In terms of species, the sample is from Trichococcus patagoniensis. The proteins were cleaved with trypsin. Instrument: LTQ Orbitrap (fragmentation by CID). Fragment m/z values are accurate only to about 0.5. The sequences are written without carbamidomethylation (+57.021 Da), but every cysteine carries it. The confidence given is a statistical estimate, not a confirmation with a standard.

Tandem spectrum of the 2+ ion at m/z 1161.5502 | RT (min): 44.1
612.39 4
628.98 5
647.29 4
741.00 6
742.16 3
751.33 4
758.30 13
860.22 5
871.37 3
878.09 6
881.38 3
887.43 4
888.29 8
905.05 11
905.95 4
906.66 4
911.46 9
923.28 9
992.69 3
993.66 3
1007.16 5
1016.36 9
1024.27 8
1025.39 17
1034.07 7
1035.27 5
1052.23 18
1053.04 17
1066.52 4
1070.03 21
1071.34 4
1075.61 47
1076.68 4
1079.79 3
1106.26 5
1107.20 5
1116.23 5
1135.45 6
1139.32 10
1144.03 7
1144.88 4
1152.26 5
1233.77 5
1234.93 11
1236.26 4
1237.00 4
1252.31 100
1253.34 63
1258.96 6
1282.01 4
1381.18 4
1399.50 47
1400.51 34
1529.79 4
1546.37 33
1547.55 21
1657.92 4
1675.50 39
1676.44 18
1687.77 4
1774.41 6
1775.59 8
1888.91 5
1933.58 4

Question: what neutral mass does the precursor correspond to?
Mass (neutral) 2321.086 Da, computed as (m/z − 1.00728) × 2.

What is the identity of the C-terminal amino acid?
K, lysine.

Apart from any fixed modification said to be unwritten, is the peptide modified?
No, none to report.

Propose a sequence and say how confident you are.
- TATCNVEFFPMLCGSAFKNK | confident

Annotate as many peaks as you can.
y7 (751.33), y8 (911.46), y9 (1024.27), y11 (1252.31), y12 (1399.50), y13 (1546.37), y14 (1675.50), y17^2 (1025.39), y18^2 (1075.61), b8 (923.28), b9 (1070.03), b17 (1933.58), y9-NH3 (1007.16), b6-H2O (628.98), b7-H2O (758.30), b8-H2O (905.05), b9-H2O (1052.23), a10 (1139.32), y17-H2O^2 or y17-NH3^2 (1016.36), precursor-H2O^2 (1152.26), b8-H2O+i (905.95), y11+i (1253.34), y12+i (1400.51), y13+i (1547.55), y14+i (1676.44)

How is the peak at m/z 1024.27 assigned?
The ion y9 gives the peak at m/z 1024.27; it corresponds to the last 9 residues (LCGSAFKNK), charge 1+.

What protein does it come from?
Elongation factor G (fusA, A0A2T5IP98), residues 247 to 266.

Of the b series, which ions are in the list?
b8, b9 and b17.